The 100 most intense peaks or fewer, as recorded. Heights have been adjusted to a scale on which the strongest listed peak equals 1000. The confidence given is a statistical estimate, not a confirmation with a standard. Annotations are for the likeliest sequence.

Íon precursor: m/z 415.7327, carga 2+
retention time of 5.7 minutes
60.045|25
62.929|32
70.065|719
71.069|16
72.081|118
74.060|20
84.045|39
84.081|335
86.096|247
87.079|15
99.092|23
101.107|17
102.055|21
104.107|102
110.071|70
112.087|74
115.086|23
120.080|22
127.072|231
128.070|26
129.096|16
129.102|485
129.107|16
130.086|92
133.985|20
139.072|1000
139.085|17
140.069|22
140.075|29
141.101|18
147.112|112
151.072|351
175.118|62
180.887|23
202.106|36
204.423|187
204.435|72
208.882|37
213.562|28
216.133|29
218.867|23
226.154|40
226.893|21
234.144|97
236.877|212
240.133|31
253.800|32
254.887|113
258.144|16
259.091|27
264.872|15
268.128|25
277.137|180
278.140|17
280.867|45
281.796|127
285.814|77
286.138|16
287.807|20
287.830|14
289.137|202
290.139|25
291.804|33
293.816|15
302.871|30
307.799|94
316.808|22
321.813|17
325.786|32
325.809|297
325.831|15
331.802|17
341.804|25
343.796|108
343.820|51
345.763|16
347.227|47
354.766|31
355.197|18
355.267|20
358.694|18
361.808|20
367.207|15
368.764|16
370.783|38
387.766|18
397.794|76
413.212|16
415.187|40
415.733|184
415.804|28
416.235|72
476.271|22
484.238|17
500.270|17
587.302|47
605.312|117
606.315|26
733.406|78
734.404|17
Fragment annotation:
| m/z | ion |
|---|---|
| 147.112 | y1 |
| 347.227 | y3 |
| 476.271 | y4 |
| 605.312 | y5 |
| 733.406 | y6 |
| 367.207 | y6²⁺ |
| 226.154 | b2 |
| 355.197 | b3 |
| 484.238 | b4 |
| 286.138 | b5²⁺ |
| 129.102 | y1-H2O |
| 130.086 | y1-NH3 |
| 587.302 | y5-H2O |
| 358.694 | y6-NH3²⁺ |
| 277.137 | b5-H2O²⁺ |
| 415.733 | prec²⁺ |
| 60.045 | imm. S |
| 70.065 | imm. P |
| 84.045 | imm. E-H2O |
| 84.081 | imm. K-NH3 |
| 86.096 | imm. L/I |
| 101.107 | imm. K |
| 102.055 | imm. E |
| 71.069 | imm. P M+1 |
| 416.235 | prec²⁺ M+1 |
| 606.315 | y5 M+1 |
| 734.404 | y6 M+1 |
Sequence: PKEESLK (probable)
Mods: none; Chemical formula: C36H63N9O13; Monoisotopic mass: 829.4545 Da; Error: -4.4 ppm; Matched intensity: 38%; Bond coverage: 6 of 6; Precursor neutral mass: 829.451 Da

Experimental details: Origin (species): Mus musculus. The sample: genotype: wild type; treatment: anti-DBT antibody pull-down. Proteins were subjected to digestion with trypsin. The instrument in this experiment was Q Exactive; ions were fragmented by HCD.